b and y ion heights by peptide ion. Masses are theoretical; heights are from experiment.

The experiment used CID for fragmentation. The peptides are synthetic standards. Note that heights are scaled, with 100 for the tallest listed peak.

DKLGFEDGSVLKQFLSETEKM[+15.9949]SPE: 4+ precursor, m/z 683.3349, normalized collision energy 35
[244.129,2] b2 / [245.113,13] y2 / [281.155,1] b5(2+) / [304.141,1] y5(2+) / [332.145,3] y3 / [357.213,1] b3 / [368.663,1] y6(2+) / [403.190,1] b7(2+) / [414.235,1] b4 / [419.187,4] y7(2+)
[430.563,1] b12(3+) / [473.249,1] b13(3+) / [475.217,2] b9(2+) / [479.181,2] y4 / [483.708,1] y8(2+) / [522.272,2] b14(3+) / [524.751,2] b10(2+) / [527.224,4] y9(2+) / [559.966,5] b15(3+) / [561.303,3] b5
[561.615,3] y14(3+) / [581.293,4] b11(2+) / [588.977,7] b16(3+) / [594.638,3] y15(3+) / [607.276,10] y5 / [631.991,5] b17(3+) / [642.656,4] y17(3+) / [645.340,13] b12(2+) / [657.300,3] y11(2+) / [690.346,1] b6
[708.688,2] b19(3+) / [709.370,8] b13(2+) / [721.329,2] y12(2+) / [724.012,2] y19(3+) / [736.318,9] y6 / [751.386,2] b20(3+) / [773.035,2] y20(3+) / [782.904,13] b14(2+) / [785.377,4] y13(2+) / [792.042,1] y21(3+)
[805.373,6] b7 / [829.409,100] b22(3+) / [829.737,100] y22(3+) / [837.366,12] y7 / [839.446,27] b15(2+) / [841.919,3] y14(2+) / [861.760,9] b23(3+) / [862.394,3] b8 / [872.435,1] y23(3+) / [882.962,12] b16(2+)
[891.453,2] y15(2+) / [947.483,16] b17(2+) / [949.426,2] b9 / [963.480,1] y17(2+) / [966.408,2] y8 / [998.007,3] b18(2+) / [1020.993,1] y18(2+) / [1048.495,2] b10 / [1053.440,4] y9 / [1062.528,3] b19(2+)
[1085.515,1] y19(2+) / [1126.576,6] b20(2+) / [1159.049,1] y20(2+) / [1161.579,2] b11 / [1166.525,1] y10 / [1243.610,1] b22(2+) / [1244.102,1] y22(2+) / [1289.674,1] b12 / [1308.149,1] y23(2+) / [1313.593,1] y11

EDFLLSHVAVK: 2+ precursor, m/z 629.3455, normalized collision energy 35
[245.077,8] b2 / [246.181,5] y2 / [277.176,1] y5(2+) / [317.218,10] y3 / [320.692,1] y6(2+) / [377.235,5] y7(2+) / [392.145,20] b3 / [416.287,11] y4 / [421.706,1] b7(2+) / [433.777,5] y8(2+)
[471.240,1] b8(2+) / [505.229,12] b4 / [506.759,2] b9(2+) / [507.311,98] y9(2+) / [553.346,21] y5 / [556.293,2] b10(2+) / [564.824,11] y10(2+) / [618.313,7] b5 / [640.378,88] y6 / [705.345,2] b6
[753.462,100] y7 / [842.404,5] b7 / [866.546,30] y8 / [941.473,12] b8 / [1012.510,14] b9 / [1013.614,12] y9 / [1111.578,27] b10 / [1128.641,1] y10

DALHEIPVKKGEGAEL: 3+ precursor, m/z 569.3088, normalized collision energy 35
[187.071,6] b2 / [219.111,1] b4(2+) / [261.145,2] y2 / [283.632,1] b5(2+) / [300.155,3] b3 / [332.182,3] y3 / [340.174,4] b6(2+) / [352.185,1] y7(2+) / [388.701,19] b7(2+) / [389.203,19] y4
[437.214,15] b4 / [438.235,6] b8(2+) / [502.282,1] b9(2+) / [514.293,24] y10(2+) / [518.246,1] y5 / [575.267,2] y6 / [594.840,2] b11(2+) / [635.356,32] y12(2+) / [659.362,6] b12(2+) / [679.341,56] b6
[687.872,6] b13(2+) / [703.886,69] y13(2+) / [723.391,22] b14(2+) / [760.428,19] y14(2+) / [776.394,2] b7 / [787.912,100] b15(2+) / [831.457,10] y8 / [875.462,10] b8 / [930.525,2] y9 / [1003.557,1] b9
[1027.578,8] y10 / [1131.652,1] b10 / [1140.662,3] y11 / [1188.674,1] b11 / [1269.705,1] y12 / [1317.716,1] b12 / [1374.738,1] b13 / [1406.764,1] y13

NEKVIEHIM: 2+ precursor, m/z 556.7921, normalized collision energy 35
[150.058,1] y1 / [244.093,9] b2 / [263.142,10] y2 / [265.126,2] y4(2+) / [357.195,2] b6(2+) / [371.202,1] y6(2+) / [372.188,4] b3 / [400.201,12] y3 / [425.725,100] b7(2+) / [435.249,17] y7(2+)
[471.256,16] b4 / [482.267,71] b8(2+) / [499.771,10] y8(2+) / [529.244,20] y4 / [584.340,10] b5 / [642.328,22] y5 / [713.383,12] b6 / [741.396,21] y6 / [850.442,33] b7 / [869.491,12] y7
[963.526,2] b8 / [998.534,1] y8

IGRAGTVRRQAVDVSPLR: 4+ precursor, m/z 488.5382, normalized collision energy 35
[171.113,1] b2 / [175.119,4] y1 / [193.132,1] y3(2+) / [228.140,1] b5(2+) / [236.648,1] y4(2+) / [271.168,1] b8(3+) / [278.664,1] b6(2+) / [286.182,1] y5(2+) / [288.203,1] y2 / [323.202,1] b9(3+)
[327.214,1] b3 / [328.198,1] b7(2+) / [365.888,1] b10(3+) / [385.256,8] y3 / [389.567,2] b11(3+) / [393.229,1] y7(2+) / [398.251,1] b4 / [406.248,1] b8(2+) / [422.590,2] b12(3+) / [428.748,6] y8(2+)
[432.921,1] y11(3+) / [455.272,11] b5 / [460.932,100] b13(3+) / [465.944,1] y12(3+) / [472.288,9] y4 / [493.955,2] b14(3+) / [499.627,1] y13(3+) / [518.634,1] y14(3+) / [522.966,13] b15(3+) / [542.313,5] y15(3+)
[548.328,1] b10(2+) / [555.317,6] b16(3+) / [570.828,1] y10(2+) / [571.356,26] y5 / [583.847,8] b11(2+) / [593.011,24] b17(3+) / [594.347,1] y16(3+) / [613.354,1] y17(3+) / [633.381,1] b12(2+) / [655.389,1] b7
[686.383,5] y6 / [690.895,1] b13(2+) / [698.413,1] y12(2+) / [740.429,1] b14(2+) / [777.447,1] y14(2+) / [785.452,1] y7 / [811.490,1] b8 / [832.471,1] b16(2+) / [856.489,1] y8 / [889.013,1] b17(2+)
[967.591,1] b9 / [984.547,1] y9 / [1095.649,1] b10 / [1140.648,1] y10 / [1265.755,1] b12

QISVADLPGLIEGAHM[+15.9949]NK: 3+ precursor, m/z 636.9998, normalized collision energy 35
[242.150,2] b2 / [261.156,1] y2 / [273.129,1] y4(2+) / [308.647,1] y5(2+) / [329.182,1] b3 / [337.158,2] y6(2+) / [401.679,2] y7(2+) / [408.191,2] y3 / [428.250,1] b4 / [458.221,3] y8(2+)
[499.287,1] b5 / [514.763,1] y9(2+) / [543.274,1] y10(2+) / [545.250,4] y4 / [591.800,18] y11(2+) / [614.314,2] b6 / [616.287,3] y5 / [648.342,15] y12(2+) / [673.309,7] y6 / [705.856,42] y13(2+)
[727.398,1] b7 / [741.375,100] y14(2+) / [751.404,1] b15(2+) / [790.909,11] y15(2+) / [802.351,7] y7 / [824.451,1] b8 / [834.425,63] y16(2+) / [881.473,3] b9 / [881.943,3] b17(2+) / [890.967,1] y17(2+)
[915.435,3] y8 / [994.557,1] b10 / [1028.519,1] y9 / [1085.541,1] y10 / [1107.641,1] b11 / [1182.594,1] y11 / [1295.678,1] y12 / [1410.705,1] y13

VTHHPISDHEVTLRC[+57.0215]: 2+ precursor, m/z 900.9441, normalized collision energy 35
[335.150,2] y2 / [338.182,5] b3 / [444.222,1] b8(2+) / [448.234,3] y3 / [475.241,17] b4 / [512.752,1] b9(2+) / [549.281,4] y4 / [572.294,3] b5 / [577.273,1] b10(2+) / [615.301,2] y10(2+)
[626.807,2] b11(2+) / [648.350,9] y5 / [663.827,9] y11(2+) / [677.331,3] b12(2+) / [685.378,4] b6 / [732.357,17] y12(2+) / [733.873,2] b13(2+) / [772.410,3] b7 / [777.392,3] y6 / [800.886,22] y13(2+)
[811.924,7] b14(2+) / [851.410,7] y14(2+) / [887.437,15] b8 / [914.451,32] y7 / [1024.496,2] b9 / [1029.478,3] y8 / [1116.510,8] y9 / [1153.538,4] b10 / [1229.594,4] y10 / [1252.607,5] b11
[1326.647,100] y11 / [1353.655,1] b12 / [1463.706,8] y12 / [1466.739,2] b13

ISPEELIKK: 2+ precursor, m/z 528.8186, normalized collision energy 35
[147.113,1] y1 / [201.123,5] b2 / [251.192,1] y4(2+) / [275.208,1] y2 / [298.176,1] b3 / [315.713,1] y5(2+) / [380.234,1] y6(2+) / [388.292,1] y3 / [428.761,100] y7(2+) / [472.277,25] y8(2+)
[501.376,3] y4 / [556.261,1] b5 / [630.419,4] y5 / [669.345,1] b6 / [759.461,2] y6 / [782.429,2] b7 / [856.514,27] y7 / [910.524,1] b8 / [943.546,3] y8

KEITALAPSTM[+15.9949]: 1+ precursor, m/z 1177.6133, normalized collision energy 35
[354.133,1] y3 / [371.229,2] b3 / [451.186,9] y4 / [472.277,1] b4 / [522.223,6] y5 / [543.314,4] b5 / [635.307,1] y6 / [656.398,15] b6 / [706.344,2] y7 / [727.435,100] b7
[807.392,2] y8 / [824.488,3] b8 / [911.520,5] b9 / [920.476,1] y9 / [1012.567,31] b10 / [1049.518,1] y10

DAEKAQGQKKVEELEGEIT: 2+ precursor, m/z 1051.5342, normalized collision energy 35
[316.114,1] b3 / [419.214,1] y4 / [444.209,1] b4 / [515.246,2] b5 / [548.256,1] y5 / [573.798,1] y10(2+) / [592.325,1] b11(2+) / [643.305,3] b6 / [656.846,1] b12(2+) / [661.340,2] y6
[700.326,1] b7 / [721.368,2] b13(2+) / [730.386,1] y13(2+) / [777.910,7] b14(2+) / [790.383,2] y7 / [794.415,1] y14(2+) / [828.385,3] b8 / [829.933,1] y15(2+) / [842.431,23] b15(2+) / [870.942,6] b16(2+)
[893.981,7] y16(2+) / [919.425,2] y8 / [935.463,28] b17(2+) / [956.480,5] b9 / [958.502,2] y17(2+) / [992.005,100] b18(2+) / [994.021,20] y18(2+) / [1018.494,1] y9 / [1084.575,4] b10 / [1146.589,4] y10
[1183.643,6] b11 / [1274.684,3] y11 / [1312.686,6] b12 / [1402.742,1] y12 / [1441.728,6] b13 / [1459.764,3] y13 / [1554.812,4] b14 / [1587.822,1] y14 / [1658.859,2] y15 / [1683.855,1] b15
[1740.876,1] b16 / [1987.034,1] y18

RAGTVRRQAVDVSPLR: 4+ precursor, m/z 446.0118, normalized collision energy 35
[143.087,1] b3(2+) / [175.119,6] y1 / [193.132,2] y3(2+) / [193.611,2] b4(2+) / [214.466,1] b6(3+) / [228.146,1] b2 / [236.648,1] y4(2+) / [243.145,1] b5(2+) / [266.500,1] b7(3+) / [285.167,1] b3
[286.182,1] y5(2+) / [288.203,2] y2 / [309.186,2] b8(3+) / [321.196,1] b6(2+) / [332.865,3] b9(3+) / [343.695,1] y6(2+) / [365.888,3] b10(3+) / [380.888,6] y10(3+) / [385.256,12] y3 / [386.215,3] b4
[393.229,1] y7(2+) / [399.246,14] b7(2+) / [404.230,100] b11(3+) / [432.921,1] y11(3+) / [437.253,2] b12(3+) / [463.276,1] b8(2+) / [472.288,12] y4 / [485.283,1] b5 / [492.777,8] y9(2+) / [498.615,7] b14(3+)
[498.794,7] b9(2+) / [518.634,2] y14(3+) / [536.309,21] b15(3+) / [542.313,10] y15(3+) / [548.328,1] b10(2+) / [570.828,1] y10(2+) / [571.356,25] y5 / [605.842,1] b11(2+) / [641.384,1] b6 / [655.376,1] b12(2+)
[686.383,4] y6 / [698.892,1] b13(2+) / [747.418,1] b14(2+) / [777.447,1] y14(2+) / [785.452,1] y7 / [797.485,1] b7 / [803.960,1] b15(2+) / [812.966,1] y15(2+) / [856.489,1] y8 / [925.544,1] b8
[984.547,1] y9

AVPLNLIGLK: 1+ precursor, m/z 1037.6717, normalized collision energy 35
[317.218,2] y3 / [381.250,1] b4 / [430.302,9] y4 / [495.293,1] b5 / [543.386,6] y5 / [608.377,12] b6 / [657.429,8] y6 / [721.461,15] b7 / [770.513,1] y7 / [778.482,6] b8
[867.566,100] y8 / [891.566,10] b9 / [966.635,1] y9

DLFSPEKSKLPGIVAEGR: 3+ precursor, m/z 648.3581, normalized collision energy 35
[229.118,10] b2 / [232.140,12] y2 / [266.148,1] y5(2+) / [322.690,1] y6(2+) / [351.201,1] y7(2+) / [361.183,4] y3 / [376.187,10] b3 / [399.727,63] y8(2+) / [409.208,1] b7(2+) / [432.220,26] y4
[456.269,16] y9(2+) / [463.219,10] b4 / [516.772,3] b9(2+) / [520.317,3] y10(2+) / [531.289,45] y5 / [560.271,3] b5 / [563.833,2] y11(2+) / [573.314,45] b10(2+) / [621.840,9] b11(2+) / [627.880,14] y12(2+)
[644.373,1] y6 / [689.314,2] b6 / [692.401,3] y13(2+) / [701.394,33] y7 / [706.893,6] b13(2+) / [740.928,52] y14(2+) / [756.427,6] b14(2+) / [784.444,39] y15(2+) / [791.946,4] b15(2+) / [798.447,100] y8
[817.409,2] b7 / [856.467,17] b16(2+) / [857.978,45] y16(2+) / [884.978,3] b17(2+) / [904.441,4] b8 / [911.531,7] y9 / [914.520,1] y17(2+) / [1032.536,18] b9 / [1039.626,1] y10 / [1126.658,2] y11
[1145.620,31] b10 / [1254.753,1] y12 / [1412.778,1] b13

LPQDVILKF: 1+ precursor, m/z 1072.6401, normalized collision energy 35
[339.203,1] b3 / [407.265,5] y3 / [454.230,15] b4 / [520.349,7] y4 / [553.298,65] b5 / [619.418,10] y5 / [666.382,100] b6 / [734.445,19] y6 / [779.466,75] b7 / [862.503,8] y7
[907.561,96] b8 / [959.556,6] y8